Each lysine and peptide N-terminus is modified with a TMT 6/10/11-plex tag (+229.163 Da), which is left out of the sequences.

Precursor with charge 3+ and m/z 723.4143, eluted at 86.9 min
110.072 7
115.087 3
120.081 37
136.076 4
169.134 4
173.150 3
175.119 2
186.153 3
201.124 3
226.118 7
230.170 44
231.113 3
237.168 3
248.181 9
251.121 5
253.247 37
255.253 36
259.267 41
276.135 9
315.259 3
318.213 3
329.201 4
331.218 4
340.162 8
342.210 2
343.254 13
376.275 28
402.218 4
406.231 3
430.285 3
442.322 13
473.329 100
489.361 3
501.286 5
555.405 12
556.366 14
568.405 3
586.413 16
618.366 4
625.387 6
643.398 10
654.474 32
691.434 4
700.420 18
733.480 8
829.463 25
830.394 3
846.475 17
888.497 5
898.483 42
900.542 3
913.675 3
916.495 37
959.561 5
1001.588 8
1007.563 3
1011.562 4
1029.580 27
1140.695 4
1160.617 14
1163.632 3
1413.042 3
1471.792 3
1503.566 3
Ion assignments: 473.329 y2, 230.170 cleaved tag, 898.483 b7-18, 916.495 b7, 120.081 imm F, 376.275 y1, 1029.580 b8, 829.463 b6, 700.420 b5, 586.413 y3, 556.366 b3, 1160.617 b9, 343.254 b1, 442.322 b2, 643.398 b4, 276.135 internal-FQ, 1001.588 a8, 733.480 y4, 625.387 b4-18, 888.497 a7, 1011.562 b8-18, 315.259 a1, 201.124 internal-SL, 568.405 y3-18, 237.168 y2^2
Proposed peptide: LVNSGESLMFQFLPK [very high, 99%]
Chemical formula: C95[13C]8H164N20[15N]2O26S; Theoretical neutral mass: 2167.2117 Da; Error: +4.3 ppm; Explained intensity: 62%; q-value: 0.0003; Species: Pisum sativum; Observed mass: 2167.221 Da

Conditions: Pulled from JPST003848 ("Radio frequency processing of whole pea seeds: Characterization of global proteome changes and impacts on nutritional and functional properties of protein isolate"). Derived from Lathyrus oleraceus subsp. oleraceus. Experimental condition: material: seed protein isolate. Proteins were proteolysed with trypsin. Acquisition was done on Q Exactive.